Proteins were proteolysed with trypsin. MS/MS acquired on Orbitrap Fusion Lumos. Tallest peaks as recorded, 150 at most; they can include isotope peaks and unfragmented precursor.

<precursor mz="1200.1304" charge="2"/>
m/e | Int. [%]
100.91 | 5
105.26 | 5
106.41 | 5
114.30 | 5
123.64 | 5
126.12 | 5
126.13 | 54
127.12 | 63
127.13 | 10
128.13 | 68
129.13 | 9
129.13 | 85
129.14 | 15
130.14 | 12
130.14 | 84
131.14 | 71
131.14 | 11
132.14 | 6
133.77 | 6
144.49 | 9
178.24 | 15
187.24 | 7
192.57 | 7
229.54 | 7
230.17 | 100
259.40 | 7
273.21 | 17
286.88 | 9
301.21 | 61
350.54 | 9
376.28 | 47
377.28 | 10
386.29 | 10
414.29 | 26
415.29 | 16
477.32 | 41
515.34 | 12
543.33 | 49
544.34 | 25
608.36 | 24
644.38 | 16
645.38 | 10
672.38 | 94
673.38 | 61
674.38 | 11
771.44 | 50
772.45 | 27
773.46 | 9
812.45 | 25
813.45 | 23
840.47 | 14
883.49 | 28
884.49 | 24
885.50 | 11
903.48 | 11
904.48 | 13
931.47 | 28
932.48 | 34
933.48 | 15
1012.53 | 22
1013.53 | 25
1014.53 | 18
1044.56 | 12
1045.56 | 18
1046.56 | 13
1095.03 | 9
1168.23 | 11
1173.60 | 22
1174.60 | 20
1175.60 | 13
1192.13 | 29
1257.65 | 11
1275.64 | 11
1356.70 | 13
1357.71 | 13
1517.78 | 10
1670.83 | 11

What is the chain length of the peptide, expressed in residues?
Length: 17 residues.

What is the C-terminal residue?
It is lysine (K).

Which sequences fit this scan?
(+229.16)-ALEEVC(+57.02)IETIEAGFMTK(+229.16)
Probability correct: 99%

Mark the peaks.
126.12 reporter, 126.13 reporter, 127.12 reporter, 127.13 reporter, 128.13 reporter, 129.13 reporter, 129.13 reporter, 129.14 reporter, 130.14 reporter, 130.14 reporter, 131.14 reporter, 131.14 reporter, 132.14 reporter iso1, 230.17 cleaved tag, 273.21 a1, 301.21 b1, 376.28 y1, 377.28 y1 iso1, 386.29 a2, 414.29 b2, 477.32 y2, 515.34 a3, 543.33 b3, 544.34 b3 iso1, 608.36 y3, 644.38 a4, 645.38 a4 iso1, 672.38 b4, 673.38 b4 iso1, 674.38 b4 iso2, 771.44 b5, 772.45 b5 iso1, 773.46 b5 iso2, 812.45 y5, 813.45 y5 iso1, 883.49 y6, 884.49 y6 iso1, 885.50 y6 iso2, 903.48 a6, 931.47 b6, 932.48 b6 iso1, 933.48 b6 iso2, 1012.53 y7, 1013.53 y7 iso1, 1014.53 y7 iso2, 1044.56 b7, 1173.60 b8, 1174.60 b8 iso1, 1175.60 b8 iso2